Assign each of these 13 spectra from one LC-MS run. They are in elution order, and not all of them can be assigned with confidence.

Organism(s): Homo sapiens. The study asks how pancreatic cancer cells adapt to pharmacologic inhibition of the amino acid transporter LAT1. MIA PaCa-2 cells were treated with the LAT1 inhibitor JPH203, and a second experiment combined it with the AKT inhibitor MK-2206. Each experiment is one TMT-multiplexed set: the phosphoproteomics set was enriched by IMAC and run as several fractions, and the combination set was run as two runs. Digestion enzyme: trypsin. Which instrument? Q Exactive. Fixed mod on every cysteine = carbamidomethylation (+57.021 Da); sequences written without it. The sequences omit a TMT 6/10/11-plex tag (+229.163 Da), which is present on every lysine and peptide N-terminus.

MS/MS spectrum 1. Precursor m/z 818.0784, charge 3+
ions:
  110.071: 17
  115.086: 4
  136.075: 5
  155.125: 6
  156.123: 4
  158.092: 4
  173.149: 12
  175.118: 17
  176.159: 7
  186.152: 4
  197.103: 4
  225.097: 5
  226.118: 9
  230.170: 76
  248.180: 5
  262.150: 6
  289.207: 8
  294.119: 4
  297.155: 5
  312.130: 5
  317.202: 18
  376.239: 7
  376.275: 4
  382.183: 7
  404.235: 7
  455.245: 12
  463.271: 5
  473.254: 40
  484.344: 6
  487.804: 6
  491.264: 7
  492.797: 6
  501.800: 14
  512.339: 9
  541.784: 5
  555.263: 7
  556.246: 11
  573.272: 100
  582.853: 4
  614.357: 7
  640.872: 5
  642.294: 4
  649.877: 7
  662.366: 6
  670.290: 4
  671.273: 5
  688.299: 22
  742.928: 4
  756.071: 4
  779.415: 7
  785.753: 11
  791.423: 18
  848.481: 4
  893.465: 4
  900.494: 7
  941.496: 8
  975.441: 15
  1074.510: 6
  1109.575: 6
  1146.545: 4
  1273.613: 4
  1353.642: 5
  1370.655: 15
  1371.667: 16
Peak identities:
175.118,y1 +R
262.150,y2 +S
573.272,y5 +SSH
688.299,y6 +N(deam)
317.202,b1 +S
404.235,b2 +S
491.264,b3 +S
501.800,b6^2 +PGK
614.357,b8^2 +PQ
649.877,b9^2 +A
742.928,b11^2 +VS
158.092,y1-NH3
382.183,y3-NH3
555.263,y5-H2O
556.246,y5-NH3
670.290,y6-H2O
671.273,y6-NH3
473.254,b3-H2O
492.797,b6-H2O^2
640.872,b9-H2O^2
289.207,a1
376.239,a2
463.271,a3
197.103,int SH-CO
225.097,int SH
226.118,int PQ
294.119,int SSH-H2O
297.155,int PQA
312.130,int SSH
512.339,int PGK
110.071,immonium H
230.170,intact tag
Proposed peptide: SSSPGKPQAVSS(ph)LN(deam)SSHSR
Certainty: 90%
Lower-ranked matches: n/a

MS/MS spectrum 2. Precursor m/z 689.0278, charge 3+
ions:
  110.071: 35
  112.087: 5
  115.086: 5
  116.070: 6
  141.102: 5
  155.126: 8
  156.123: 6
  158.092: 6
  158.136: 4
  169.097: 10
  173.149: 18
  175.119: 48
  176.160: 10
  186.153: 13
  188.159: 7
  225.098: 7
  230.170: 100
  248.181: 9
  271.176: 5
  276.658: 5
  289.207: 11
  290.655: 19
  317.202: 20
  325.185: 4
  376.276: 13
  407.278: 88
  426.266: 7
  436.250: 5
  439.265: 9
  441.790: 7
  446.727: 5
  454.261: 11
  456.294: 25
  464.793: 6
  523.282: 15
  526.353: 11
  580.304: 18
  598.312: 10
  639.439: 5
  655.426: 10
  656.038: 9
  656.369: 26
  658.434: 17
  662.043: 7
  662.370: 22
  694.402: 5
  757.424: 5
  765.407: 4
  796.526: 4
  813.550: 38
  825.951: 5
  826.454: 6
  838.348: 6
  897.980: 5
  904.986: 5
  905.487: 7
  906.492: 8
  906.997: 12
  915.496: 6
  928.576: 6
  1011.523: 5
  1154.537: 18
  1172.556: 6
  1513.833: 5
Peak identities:
175.119,y1 +R
456.294,y4 +PAI
813.550,y5 +K
407.278,y5^2
928.576,y6 +N(deam)
464.793,y6^2
317.202,b1 +S
454.261,b2 +H
598.312,b4 +SG
158.092,y1-NH3
271.176,y2-NH3
439.265,y4-NH3
796.526,y5-NH3
1513.833,y13-H3PO4
757.424,y13-H3PO4^2
825.951,y14-H3PO4^2
436.250,b2-H2O
523.282,b3-H2O
580.304,b4-H2O
290.655,b4-H2O^2
446.727,b8-H3PO4^2
1154.537,b10-H3PO4
289.207,a1
426.266,a2
656.369,parent-H3PO4^3
141.102,int PA-CO
169.097,int PA
225.098,int HS
526.353,int KPA
639.439,int KPAI
110.071,immonium H
112.087,immonium R-NH3
230.170,intact tag
826.454,y14-H3PO4^2 M+1
Proposed peptide: SHSGPAGS(ph)FN(deam)KPAIR
Certainty: 90%
Lower-ranked matches: n/a

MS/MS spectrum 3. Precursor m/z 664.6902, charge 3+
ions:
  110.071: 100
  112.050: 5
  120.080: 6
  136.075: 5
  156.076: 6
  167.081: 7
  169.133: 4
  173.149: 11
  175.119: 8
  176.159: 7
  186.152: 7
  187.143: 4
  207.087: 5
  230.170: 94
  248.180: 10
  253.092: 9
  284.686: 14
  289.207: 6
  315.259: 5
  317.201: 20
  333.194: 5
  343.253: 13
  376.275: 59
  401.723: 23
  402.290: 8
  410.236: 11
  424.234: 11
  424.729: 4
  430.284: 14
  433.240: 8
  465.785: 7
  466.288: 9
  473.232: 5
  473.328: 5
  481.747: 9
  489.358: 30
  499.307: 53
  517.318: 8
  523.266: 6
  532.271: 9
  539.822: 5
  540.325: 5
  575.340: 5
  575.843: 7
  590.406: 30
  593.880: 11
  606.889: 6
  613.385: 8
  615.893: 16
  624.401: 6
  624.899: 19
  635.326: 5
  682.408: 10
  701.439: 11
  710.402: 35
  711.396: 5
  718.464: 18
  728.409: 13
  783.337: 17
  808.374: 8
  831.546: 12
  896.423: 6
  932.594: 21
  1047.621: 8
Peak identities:
376.275,y1 +K
489.358,y2 +L
590.406,y3 +T
718.464,y4 +Q
831.546,y5 +L
932.594,y6 +T
317.201,b1 +S
430.284,b2 +L
808.374,b5 +S(ph)PN
701.439,y4-NH3
499.307,b3-H3PO4
710.402,b5-H3PO4
424.234,b6-H3PO4^2
289.207,a1
402.290,a2
110.071,immonium H
230.170,intact tag
Proposed peptide: SLS(ph)PNHNTLQTLK at M+1
Certainty: 75%
Lower-ranked matches: SLSPNHN(deam)T(ph)LQTLK, 20%

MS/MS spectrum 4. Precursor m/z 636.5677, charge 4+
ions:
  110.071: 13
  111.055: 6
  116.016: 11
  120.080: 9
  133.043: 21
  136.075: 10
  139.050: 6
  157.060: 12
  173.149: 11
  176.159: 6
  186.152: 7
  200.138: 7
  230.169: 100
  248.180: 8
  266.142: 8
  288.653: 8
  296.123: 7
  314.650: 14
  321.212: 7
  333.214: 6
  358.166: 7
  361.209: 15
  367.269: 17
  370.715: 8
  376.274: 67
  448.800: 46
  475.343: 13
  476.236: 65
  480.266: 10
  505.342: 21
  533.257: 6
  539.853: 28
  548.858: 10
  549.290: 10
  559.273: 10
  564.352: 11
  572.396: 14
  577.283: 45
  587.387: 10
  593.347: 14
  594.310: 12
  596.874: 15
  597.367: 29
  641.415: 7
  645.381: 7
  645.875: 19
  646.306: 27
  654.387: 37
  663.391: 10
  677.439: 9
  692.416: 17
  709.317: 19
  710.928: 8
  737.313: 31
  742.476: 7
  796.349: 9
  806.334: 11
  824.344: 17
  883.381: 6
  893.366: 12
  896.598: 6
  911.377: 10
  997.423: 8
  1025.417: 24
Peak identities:
376.274,y1 +K
367.269,y2^2 +K
896.598,y3 +Y
448.800,y3^2
505.342,y4^2 +I
361.209,b1 +M
476.236,b2 +D
577.283,b3 +T
737.313,b4 +C
824.344,b5 +S
911.377,b6 +S
1025.417,b7 +N
539.853,y5-H3PO4^2
597.367,y6-H3PO4^2
654.387,y7-H3PO4^2
710.928,y8-H3PO4^2
559.273,b3-H2O
806.334,b5-H2O
893.366,b6-H2O
333.214,a1
549.290,a3
709.317,a4
796.349,a5
883.381,a6
997.423,a7
133.043,immonium C(cam)
136.075,immonium Y
230.169,intact tag
Proposed peptide: MDTCSSNLNN(deam)S(ph)IYKK
Certainty: 50%
Lower-ranked matches: MDTCSSNLN(deam)NS(ph)IYKK, 35%

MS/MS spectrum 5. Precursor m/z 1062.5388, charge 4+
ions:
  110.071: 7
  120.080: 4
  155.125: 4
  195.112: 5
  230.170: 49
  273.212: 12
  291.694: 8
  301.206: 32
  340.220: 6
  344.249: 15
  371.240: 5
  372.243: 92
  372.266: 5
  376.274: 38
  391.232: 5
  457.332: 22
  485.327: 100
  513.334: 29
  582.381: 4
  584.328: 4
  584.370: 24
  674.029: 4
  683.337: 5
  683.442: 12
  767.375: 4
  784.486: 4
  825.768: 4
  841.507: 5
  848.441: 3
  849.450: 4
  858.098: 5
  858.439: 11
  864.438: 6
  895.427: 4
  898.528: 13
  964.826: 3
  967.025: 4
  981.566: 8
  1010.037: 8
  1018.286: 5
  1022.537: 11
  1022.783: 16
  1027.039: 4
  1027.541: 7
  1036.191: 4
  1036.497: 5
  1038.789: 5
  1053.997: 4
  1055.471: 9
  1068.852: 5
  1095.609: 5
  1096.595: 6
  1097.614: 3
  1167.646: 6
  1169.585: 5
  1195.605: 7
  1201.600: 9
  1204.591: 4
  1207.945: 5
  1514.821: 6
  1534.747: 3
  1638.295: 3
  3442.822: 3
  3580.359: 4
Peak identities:
376.274,y1 +K
513.334,y2 +H
584.370,y3 +A
683.442,y4 +V
784.486,y5 +T
841.507,y6 +G
898.528,y7 +G
301.206,b1 +A
372.243,b2 +A
485.327,b3 +I
582.381,b4 +P
848.441,b13^2
981.566,y8-CH4SO
1095.609,y9-CH4SO
273.212,a1
344.249,a2
457.332,a3
195.112,int PP
391.232,int PPPV
683.337,int PPPVYE
110.071,immonium H
120.080,immonium F
230.170,intact tag
Proposed peptide: AAIPPPVYEEQDRPRS(ph)PTGPSNSFLANM(ox)GGTVAHK at M+1
Certainty: 50%
Lower-ranked matches: AAIPPPVYEEQDRPRSPTGPSNS(ph)FLANM(ox)GGTVAHK at M+1, 10%; AAIPPPVYEEQDRPRSPTGPS(ph)NSFLANM(ox)GGTVAHK at M+1, 10%; AAIPPPVYEEQDRPRSPT(ph)GPSNSFLANM(ox)GGTVAHK at M+1, 5%; other, 25%

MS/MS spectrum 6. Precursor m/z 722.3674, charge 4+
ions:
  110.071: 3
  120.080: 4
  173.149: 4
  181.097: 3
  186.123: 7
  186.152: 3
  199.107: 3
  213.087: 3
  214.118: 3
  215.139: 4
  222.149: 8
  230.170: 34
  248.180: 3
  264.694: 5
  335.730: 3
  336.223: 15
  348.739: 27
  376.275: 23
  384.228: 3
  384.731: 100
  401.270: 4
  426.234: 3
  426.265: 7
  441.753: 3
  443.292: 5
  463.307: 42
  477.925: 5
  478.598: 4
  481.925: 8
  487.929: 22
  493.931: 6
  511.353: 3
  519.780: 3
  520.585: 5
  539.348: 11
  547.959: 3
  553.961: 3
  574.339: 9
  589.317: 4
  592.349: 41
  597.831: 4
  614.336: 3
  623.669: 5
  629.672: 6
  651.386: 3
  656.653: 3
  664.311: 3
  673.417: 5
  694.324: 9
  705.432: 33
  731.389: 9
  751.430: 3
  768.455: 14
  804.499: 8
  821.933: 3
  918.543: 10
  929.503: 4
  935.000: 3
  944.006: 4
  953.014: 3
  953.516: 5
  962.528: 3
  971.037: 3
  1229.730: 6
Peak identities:
376.275,y1 +K
463.307,y2 +S
592.349,y3 +E
705.432,y4 +L
804.499,y5 +V
918.543,y6 +N
1229.730,y9 +PTI
443.292,b2 +GR
222.149,b2^2
768.455,b5 +LPN(deam)
384.731,b5^2
441.753,b6^2 +N
574.339,y3-H2O
426.265,b2-NH3
539.348,b3-NH3
751.430,b5-NH3
181.097,int TP-H2O
186.123,int NV-CO
199.107,int TP
213.087,int PN(deam)
214.118,int NV
215.139,int TI
426.234,int PTIN
230.170,intact tag
Proposed peptide: GRLPN(deam)NS(ph)S(ph)RPSTPTINVLESK
Certainty: 90%
Lower-ranked matches: n/a

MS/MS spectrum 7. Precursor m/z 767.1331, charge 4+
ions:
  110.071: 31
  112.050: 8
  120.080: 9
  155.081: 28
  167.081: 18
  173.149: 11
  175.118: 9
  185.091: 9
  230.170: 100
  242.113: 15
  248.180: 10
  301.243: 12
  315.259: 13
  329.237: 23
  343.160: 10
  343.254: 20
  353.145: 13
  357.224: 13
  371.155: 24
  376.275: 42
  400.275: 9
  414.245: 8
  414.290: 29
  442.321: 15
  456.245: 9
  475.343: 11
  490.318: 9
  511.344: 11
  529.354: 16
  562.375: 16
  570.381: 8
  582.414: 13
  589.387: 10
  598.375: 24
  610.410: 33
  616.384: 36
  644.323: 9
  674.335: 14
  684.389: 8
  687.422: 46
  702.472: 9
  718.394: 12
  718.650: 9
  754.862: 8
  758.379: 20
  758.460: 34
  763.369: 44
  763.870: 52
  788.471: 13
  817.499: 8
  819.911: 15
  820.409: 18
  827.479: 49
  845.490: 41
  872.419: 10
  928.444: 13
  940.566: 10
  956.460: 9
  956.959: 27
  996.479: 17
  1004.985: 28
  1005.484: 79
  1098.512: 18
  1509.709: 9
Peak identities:
175.118,y1 +R
329.237,b1 +V
442.321,b2 +L
529.354,b3 +S
616.384,b4 +S
687.422,b5 +A
758.460,b6 +A
845.490,b7 +S
357.224,y3-H3PO4
872.419,y9-H3PO4
1098.512,y11-H3PO4
763.369,y15-H3PO4^2
819.911,y16-H3PO4^2
956.460,y19-H3PO4^2
1004.985,y20-H3PO4^2
511.344,b3-H2O
598.375,b4-H2O
827.479,b7-H2O
940.566,b8-H2O
301.243,a1
817.499,a7
242.113,int PGS
371.155,int PGSE
230.170,intact tag
763.870,y15-H3PO4^2 M+1
820.409,y16-H3PO4^2 M+1
956.959,y19-H3PO4^2 M+1
1005.484,y20-H3PO4^2 M+1
Proposed peptide: VLSSAASLPGSELPSSRPEGSQGGELS(ph)R at M+1
Certainty: 95%
Lower-ranked matches: n/a

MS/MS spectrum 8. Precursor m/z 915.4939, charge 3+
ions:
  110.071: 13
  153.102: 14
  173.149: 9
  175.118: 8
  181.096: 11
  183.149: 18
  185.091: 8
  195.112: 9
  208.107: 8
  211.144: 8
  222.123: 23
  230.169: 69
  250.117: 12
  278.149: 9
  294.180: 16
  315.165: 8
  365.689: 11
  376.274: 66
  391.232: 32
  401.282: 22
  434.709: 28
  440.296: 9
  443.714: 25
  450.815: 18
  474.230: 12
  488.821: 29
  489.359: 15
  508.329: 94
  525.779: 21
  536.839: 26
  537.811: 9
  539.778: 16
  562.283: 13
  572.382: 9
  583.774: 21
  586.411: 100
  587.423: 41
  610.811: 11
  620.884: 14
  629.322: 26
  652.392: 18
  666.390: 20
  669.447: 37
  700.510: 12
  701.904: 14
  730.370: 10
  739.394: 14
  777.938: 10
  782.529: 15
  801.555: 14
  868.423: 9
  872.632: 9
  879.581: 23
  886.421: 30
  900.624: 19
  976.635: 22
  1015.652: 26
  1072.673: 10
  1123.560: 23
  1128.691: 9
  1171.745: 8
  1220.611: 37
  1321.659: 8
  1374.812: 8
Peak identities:
376.274,y1 +K
489.359,y2 +I
586.411,y3 +P
537.811,y7^2
587.423,b1 +K
700.510,b2 +L
801.555,b3 +T
401.282,b3^2
900.624,b4 +V
450.815,b4^2
1015.652,b5 +N(deam)
508.329,b5^2
1072.673,b6 +G
536.839,b6^2
1171.745,b7 +V
666.390,b8^2 +C
701.904,b9^2 +A
669.447,y4-H3PO4
782.529,y5-H3PO4
879.581,y6-H3PO4
440.296,y6-H3PO4^2
976.635,y7-H3PO4
488.821,y7-H3PO4^2
872.632,a4
183.149,int PL-CO
195.112,int PP
211.144,int PL
230.169,intact tag
Proposed peptide: KLTVN(deam)GVCAS(ph)TPPLT(ph)PIK
Certainty: 90%
Lower-ranked matches: n/a

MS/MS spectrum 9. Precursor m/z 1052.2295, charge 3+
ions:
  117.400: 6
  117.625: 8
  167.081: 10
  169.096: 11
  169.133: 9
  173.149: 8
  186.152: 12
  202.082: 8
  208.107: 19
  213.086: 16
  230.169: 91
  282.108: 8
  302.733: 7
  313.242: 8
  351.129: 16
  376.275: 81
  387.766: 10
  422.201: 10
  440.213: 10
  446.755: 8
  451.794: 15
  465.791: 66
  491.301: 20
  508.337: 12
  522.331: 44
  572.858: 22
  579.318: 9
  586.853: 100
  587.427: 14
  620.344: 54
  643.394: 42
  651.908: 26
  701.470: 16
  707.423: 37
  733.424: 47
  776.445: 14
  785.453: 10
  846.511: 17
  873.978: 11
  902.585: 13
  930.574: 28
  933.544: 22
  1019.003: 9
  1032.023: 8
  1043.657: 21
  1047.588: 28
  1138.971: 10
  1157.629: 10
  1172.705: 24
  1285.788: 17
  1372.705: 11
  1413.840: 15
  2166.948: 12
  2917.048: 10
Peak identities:
376.275,y1 +K
491.301,y2 +D
620.344,y3 +E
733.424,y4 +L
846.511,y5 +L
933.544,y6 +S
1047.588,y7 +N
587.427,b1 +K
701.470,b2 +N
930.574,b4 +TQ
465.791,b4^2
1043.657,b5 +I
522.331,b5^2
1172.705,b6 +E
586.853,b6^2
1285.788,b7 +L
643.394,b7^2
1413.840,b8 +Q
707.423,b8^2
1157.629,y8-H2O
579.318,y8-H2O^2
1372.705,y10-NH3
785.453,b10-H3PO4^2
902.585,a4
202.082,int NS
213.086,int PD
440.213,int PDVQ
230.169,intact tag
Proposed peptide: KNTQIELQSS(ph)PDVQNSLLEDK at M+1
Certainty: 80%
Lower-ranked matches: KNTQIELQS(ph)SPDVQNSLLEDK at M+1, 15%

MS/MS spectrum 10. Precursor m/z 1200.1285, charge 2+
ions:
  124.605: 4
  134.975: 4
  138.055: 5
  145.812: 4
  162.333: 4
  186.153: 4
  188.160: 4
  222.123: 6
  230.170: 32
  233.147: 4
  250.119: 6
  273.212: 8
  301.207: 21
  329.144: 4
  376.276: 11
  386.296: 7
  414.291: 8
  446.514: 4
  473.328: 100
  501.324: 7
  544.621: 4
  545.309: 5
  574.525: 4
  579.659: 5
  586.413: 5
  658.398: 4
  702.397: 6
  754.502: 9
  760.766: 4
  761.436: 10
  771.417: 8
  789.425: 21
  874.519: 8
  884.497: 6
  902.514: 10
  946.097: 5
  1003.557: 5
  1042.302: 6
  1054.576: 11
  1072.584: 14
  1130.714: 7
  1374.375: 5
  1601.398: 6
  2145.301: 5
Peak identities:
376.276,y1 +K
473.328,y2 +P
586.413,y3 +L
754.502,y5 +PA
301.207,b1 +A
414.291,b2 +L
501.324,b3 +S
702.397,b6 +SGG
789.425,b7 +S
902.514,b8 +I
1003.557,b9 +T
1130.714,y9-H3PO4
771.417,b7-H2O
884.497,b8-H2O
1072.584,b10-H3PO4
273.212,a1
386.296,a2
761.436,a7
874.519,a8
230.170,intact tag
Proposed peptide: ALSSGGSITS(ph)PPLS(ph)PALPK at M+1
Certainty: 98%
Lower-ranked matches: n/a

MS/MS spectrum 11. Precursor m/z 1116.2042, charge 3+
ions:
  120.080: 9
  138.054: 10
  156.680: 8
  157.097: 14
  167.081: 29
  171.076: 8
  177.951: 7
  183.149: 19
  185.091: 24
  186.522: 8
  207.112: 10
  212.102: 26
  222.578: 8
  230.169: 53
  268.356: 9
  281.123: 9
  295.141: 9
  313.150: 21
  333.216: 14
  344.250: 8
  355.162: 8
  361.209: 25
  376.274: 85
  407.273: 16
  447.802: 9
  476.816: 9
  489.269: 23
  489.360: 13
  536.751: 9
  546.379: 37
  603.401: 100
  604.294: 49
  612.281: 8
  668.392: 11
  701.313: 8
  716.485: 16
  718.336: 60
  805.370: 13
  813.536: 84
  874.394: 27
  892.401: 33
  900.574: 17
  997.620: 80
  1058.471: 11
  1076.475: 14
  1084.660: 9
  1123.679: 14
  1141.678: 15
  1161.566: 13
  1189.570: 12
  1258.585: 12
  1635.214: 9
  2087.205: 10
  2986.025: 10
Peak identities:
376.274,y1 +K
489.360,y2 +I
546.379,y3 +G
603.401,y4 +G
716.485,y5 +L
813.536,y6 +P
407.273,y6^2
900.574,y7 +S
997.620,y8 +P
1084.660,y9 +S
1141.678,y10 +G
361.209,b1 +M
489.269,b2 +Q
604.294,b3 +N(deam)
718.336,b4 +N
701.313,b4-NH3
874.394,b6-H3PO4
1058.471,b8-H3PO4
1258.585,b10-H3PO4
333.216,a1
157.097,int SP-CO
167.081,int SP-H2O
185.091,int SP
212.102,int PN
295.141,int PNT-H2O
313.150,int PNT
120.080,immonium F
230.169,intact tag
Proposed peptide: MQN(deam)NS(ph)SPSISPNTSFTSDGSPSPLGGIK
Certainty: 85%
Lower-ranked matches: other, 15%

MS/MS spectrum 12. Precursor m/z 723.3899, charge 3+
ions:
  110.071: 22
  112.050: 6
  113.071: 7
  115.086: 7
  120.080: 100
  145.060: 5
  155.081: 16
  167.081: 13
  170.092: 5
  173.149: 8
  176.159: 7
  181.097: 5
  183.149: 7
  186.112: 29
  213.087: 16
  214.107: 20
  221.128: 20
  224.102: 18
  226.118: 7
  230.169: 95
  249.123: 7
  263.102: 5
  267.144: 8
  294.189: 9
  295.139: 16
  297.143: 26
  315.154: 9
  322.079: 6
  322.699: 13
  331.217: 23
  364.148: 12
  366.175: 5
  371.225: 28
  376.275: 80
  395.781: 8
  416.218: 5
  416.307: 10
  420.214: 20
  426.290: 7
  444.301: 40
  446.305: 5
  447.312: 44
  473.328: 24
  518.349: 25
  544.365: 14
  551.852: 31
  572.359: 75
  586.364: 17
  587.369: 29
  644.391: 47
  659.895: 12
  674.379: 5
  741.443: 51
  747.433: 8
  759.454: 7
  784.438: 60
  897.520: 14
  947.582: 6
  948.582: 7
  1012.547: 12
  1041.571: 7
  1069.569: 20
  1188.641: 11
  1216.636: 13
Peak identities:
376.275,y1 +K
447.312,y2 +A
518.349,y3 +A
420.214,y6^2 +PGS(ph)
331.217,b1 +T
444.301,b2 +I
572.359,b3 +Q
784.438,b5 +PD
897.520,b6 +L
1012.547,b7 +N(deam)
1069.569,b8 +G
1216.636,b9 +F
587.369,y4-H3PO4
294.189,y4-H3PO4^2
644.391,y5-H3PO4
322.699,y5-H3PO4^2
741.443,y6-H3PO4
371.225,y6-H3PO4^2
426.290,b2-H2O
416.307,a2
544.365,a3
1041.571,a8
1188.641,a9
155.081,int PG
213.087,int PD
226.118,int QP
322.079,int PGS(ph)
120.080,immonium F
230.169,intact tag
Proposed peptide: TIQPDLN(deam)GFIPGS(ph)AAK
Certainty: 90%
Lower-ranked matches: n/a

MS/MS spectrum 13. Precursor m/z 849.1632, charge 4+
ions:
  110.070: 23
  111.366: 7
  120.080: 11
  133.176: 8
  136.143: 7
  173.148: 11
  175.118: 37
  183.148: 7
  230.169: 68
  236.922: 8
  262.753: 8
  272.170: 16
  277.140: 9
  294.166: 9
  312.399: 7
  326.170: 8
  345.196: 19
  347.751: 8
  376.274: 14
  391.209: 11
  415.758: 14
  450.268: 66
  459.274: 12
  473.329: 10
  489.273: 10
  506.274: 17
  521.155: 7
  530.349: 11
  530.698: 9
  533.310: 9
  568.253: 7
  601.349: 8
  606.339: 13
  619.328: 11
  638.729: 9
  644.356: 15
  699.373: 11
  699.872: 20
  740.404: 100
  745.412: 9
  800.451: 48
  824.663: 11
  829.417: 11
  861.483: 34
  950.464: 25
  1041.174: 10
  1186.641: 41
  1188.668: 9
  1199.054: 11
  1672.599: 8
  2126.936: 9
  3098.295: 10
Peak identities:
175.118,y1 +R
506.274,y4 +MLS
861.483,y7 +ILE
1186.641,y10 +PID
740.404,y12^2 +HR
345.196,b1 +D
415.758,b3^2 +KQ
459.274,b4^2 +S
450.268,b4-H2O^2
606.339,b7-H3PO4^2
699.373,b9-H3PO4^2
824.663,parent-H3PO4^4
294.166,int HR
326.170,int PID
110.070,immonium H
230.169,intact tag
Proposed peptide: DKQSPS(ph)QAN(deam)GCSDHRPIDILEMLSR
Certainty: 65%
Lower-ranked matches: DKQS(ph)PSQANGCSDHRPIDILEMLSR at M+1, 15%; DKQSPS(ph)QANGCSDHRPIDILEMLSR at M+1, 5%